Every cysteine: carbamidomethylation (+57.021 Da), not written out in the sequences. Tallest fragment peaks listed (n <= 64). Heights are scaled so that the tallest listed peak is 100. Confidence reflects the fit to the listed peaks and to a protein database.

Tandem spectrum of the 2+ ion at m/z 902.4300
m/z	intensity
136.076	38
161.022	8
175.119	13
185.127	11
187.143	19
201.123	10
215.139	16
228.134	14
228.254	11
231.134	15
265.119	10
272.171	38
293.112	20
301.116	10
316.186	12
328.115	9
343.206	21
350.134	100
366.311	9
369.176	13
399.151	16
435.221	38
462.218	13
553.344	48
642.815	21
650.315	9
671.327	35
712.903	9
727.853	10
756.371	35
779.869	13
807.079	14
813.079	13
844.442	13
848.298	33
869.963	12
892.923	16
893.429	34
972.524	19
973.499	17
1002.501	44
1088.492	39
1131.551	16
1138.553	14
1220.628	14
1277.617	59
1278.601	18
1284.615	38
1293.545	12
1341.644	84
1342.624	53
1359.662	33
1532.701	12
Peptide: YEGIGPVDESGM(ox)PIAPR
Estimated probability: 99%
Precursor error: -3.0 ppm | From protein: Vinexin (SORBS3, O60504) | Location: 121-137 | Taxon: Homo sapiens | Precursor neutral mass: 1802.845 Da | Stretches of unproven order: Y1-E2, P6-V7, D8-E9, S10-M12, P13-I14
Ion assignments:
136.076	Y immonium
175.119	y1
185.127	int. IA
228.134	int. GIG
265.119	a2
272.171	y2
293.112	b2
343.206	y3
350.134	b3
369.176	int. GPVD
553.344	y5
642.815	y12^2
671.327	y13^2
756.371	y15^2
844.442	y8
893.429	precursor-H2O^2
1088.492	y10
1220.628	y12-CH4SO
1284.615	y12
1341.644	y13
1532.701	b15

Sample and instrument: Species of origin: Homo sapiens. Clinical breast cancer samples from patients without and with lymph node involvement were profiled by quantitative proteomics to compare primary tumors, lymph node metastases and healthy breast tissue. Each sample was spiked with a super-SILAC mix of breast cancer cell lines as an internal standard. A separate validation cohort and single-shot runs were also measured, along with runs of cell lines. Proteins were subjected to digestion with trypsin. The technique used to fragment the peptides was HCD.